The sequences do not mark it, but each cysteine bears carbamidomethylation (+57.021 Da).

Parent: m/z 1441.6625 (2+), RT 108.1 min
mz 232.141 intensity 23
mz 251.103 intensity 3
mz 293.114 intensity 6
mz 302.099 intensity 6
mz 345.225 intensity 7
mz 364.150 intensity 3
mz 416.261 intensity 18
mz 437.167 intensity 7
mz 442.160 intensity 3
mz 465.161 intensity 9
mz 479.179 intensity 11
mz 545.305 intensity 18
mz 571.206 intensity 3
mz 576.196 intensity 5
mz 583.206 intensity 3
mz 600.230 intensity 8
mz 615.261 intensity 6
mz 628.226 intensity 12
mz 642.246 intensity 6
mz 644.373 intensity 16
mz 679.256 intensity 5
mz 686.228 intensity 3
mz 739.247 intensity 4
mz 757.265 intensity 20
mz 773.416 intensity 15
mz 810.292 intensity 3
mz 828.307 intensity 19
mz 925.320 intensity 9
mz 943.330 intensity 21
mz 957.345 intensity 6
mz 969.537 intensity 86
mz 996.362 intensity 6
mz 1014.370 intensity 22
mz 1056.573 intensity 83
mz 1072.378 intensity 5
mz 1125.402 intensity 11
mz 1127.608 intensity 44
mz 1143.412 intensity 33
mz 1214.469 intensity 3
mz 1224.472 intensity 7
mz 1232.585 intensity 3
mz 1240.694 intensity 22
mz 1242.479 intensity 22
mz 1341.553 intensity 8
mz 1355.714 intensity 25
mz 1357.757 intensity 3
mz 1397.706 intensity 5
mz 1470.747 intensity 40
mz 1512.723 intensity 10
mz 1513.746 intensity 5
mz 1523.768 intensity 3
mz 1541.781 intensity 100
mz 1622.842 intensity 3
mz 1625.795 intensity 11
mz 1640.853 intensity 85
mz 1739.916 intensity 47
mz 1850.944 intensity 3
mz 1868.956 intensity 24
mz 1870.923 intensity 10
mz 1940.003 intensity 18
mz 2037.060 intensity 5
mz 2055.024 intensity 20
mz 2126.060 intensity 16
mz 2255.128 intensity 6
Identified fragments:
232.14,y2
345.23,y3
416.26,y4
545.31,y5
644.37,y6
773.42,y7
969.54,y9
1056.57,y10
1127.61,y11
1240.69,y12
1355.71,y13
1470.75,y14
1541.78,y15
1640.85,y16
1739.92,y17
1868.96,y18
1940.00,y19
2055.02,y20
2126.06,y21
302.10,b3
465.16,b4
628.23,b5
757.27,b6
828.31,b7
943.33,b8
1014.37,b9
1143.41,b10
1242.48,b11
1341.55,b12
1523.77,y15-H2O
1622.84,y16-H2O
1850.94,y18-H2O
810.29,b7-H2O
925.32,b8-H2O
996.36,b9-H2O
1125.40,b10-H2O
1224.47,b11-H2O
437.17,a4
600.23,a5
293.11,internal-YE
364.15,internal-YEA
442.16,internal-DYY
479.18,internal-YEAD
571.21,internal-DYYE
Match: ADDYYEADAEVVADDLASPVEVEALGR
Est. probability: 0.99
Modified residues: none; Theoretical neutral mass: 2881.3141 Da; Mass error: -1.3 ppm; Matched intensity: 90%; Bonds covered: 22 of 26; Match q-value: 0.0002; Protein match: Lon protease (lon, A0ABX6ELR3); Location: 112-138; Observed mass: 2881.310 Da; Residues whose order the peaks leave open: A1-D3, P19-V20, G26-R27

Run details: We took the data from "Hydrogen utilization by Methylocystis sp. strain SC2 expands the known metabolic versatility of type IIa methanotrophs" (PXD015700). This sample is of Methylocystis hydrogenophila origin. Sample conditions: strain: SC2; material: cells. Digestion protease: trypsin. Spectrometer: Q Exactive.